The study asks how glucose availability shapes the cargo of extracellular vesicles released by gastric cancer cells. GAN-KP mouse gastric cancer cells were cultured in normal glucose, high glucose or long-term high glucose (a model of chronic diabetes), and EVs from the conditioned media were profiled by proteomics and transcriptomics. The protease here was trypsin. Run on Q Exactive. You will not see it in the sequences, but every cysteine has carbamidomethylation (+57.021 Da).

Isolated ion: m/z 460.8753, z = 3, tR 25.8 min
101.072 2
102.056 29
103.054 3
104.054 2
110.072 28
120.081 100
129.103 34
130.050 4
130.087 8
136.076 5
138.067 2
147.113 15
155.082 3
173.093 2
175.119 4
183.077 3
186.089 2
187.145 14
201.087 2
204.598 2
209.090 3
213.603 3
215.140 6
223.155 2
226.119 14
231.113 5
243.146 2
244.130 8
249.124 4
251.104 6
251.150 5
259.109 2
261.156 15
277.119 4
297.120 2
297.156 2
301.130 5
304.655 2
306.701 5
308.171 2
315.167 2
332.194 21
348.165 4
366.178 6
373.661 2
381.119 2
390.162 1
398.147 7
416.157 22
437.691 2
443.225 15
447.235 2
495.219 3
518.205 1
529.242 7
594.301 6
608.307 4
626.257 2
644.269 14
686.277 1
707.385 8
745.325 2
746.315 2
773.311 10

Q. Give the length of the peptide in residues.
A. The peptide has 11 residues.

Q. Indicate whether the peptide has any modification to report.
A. The answer is no.

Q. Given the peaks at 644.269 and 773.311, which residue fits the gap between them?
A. A residue mass of 129.043, that of glutamate (E), matches the observed gap of 129.042.

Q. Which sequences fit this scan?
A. DYHLDEFEANK, confident

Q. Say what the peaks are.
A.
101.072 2 none
102.056 29 E immonium
103.054 3 none
104.054 2 none
110.072 28 H immonium
120.081 100 F immonium
129.103 34 y1-H2O
130.050 4 none
130.087 8 y1-NH3
136.076 5 Y immonium
138.067 2 none
147.113 15 y1
155.082 3 none
173.093 2 internal EA-CO
175.119 4 none
183.077 3 internal EA-H2O
186.089 2 internal AN
187.145 14 none
201.087 2 internal EA
204.598 2 none
209.090 3 none
213.603 3 none
215.140 6 none
223.155 2 internal HL-CO
226.119 14 none
231.113 5 none
243.146 2 y2-H2O
244.130 8 y2-NH3
249.124 4 internal EF-CO
251.104 6 a2
251.150 5 internal HL
259.109 2 internal EF-H2O
261.156 15 y2
277.119 4 internal EF
297.120 2 none
297.156 2 none
301.130 5 internal YH
304.655 2 y5++
306.701 5 none
308.171 2 none
315.167 2 y3-NH3
332.194 21 y3
348.165 4 none
366.178 6 internal HLD
373.661 2 none
381.119 2 none
390.162 1 none
398.147 7 b3-H2O
416.157 22 b3
437.691 2 none
443.225 15 y4-H2O
447.235 2 none
495.219 3 internal HLDE
518.205 1 none
529.242 7 b4
594.301 6 none
608.307 4 y5
626.257 2 b5-H2O
644.269 14 b5
686.277 1 none
707.385 8 none
745.325 2 none
746.315 2 none
773.311 10 b6

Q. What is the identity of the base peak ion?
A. That peak, m/z 120.081, is F immonium: the immonium ion of phenylalanine.

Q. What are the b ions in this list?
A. b3, b4, b5 and b6.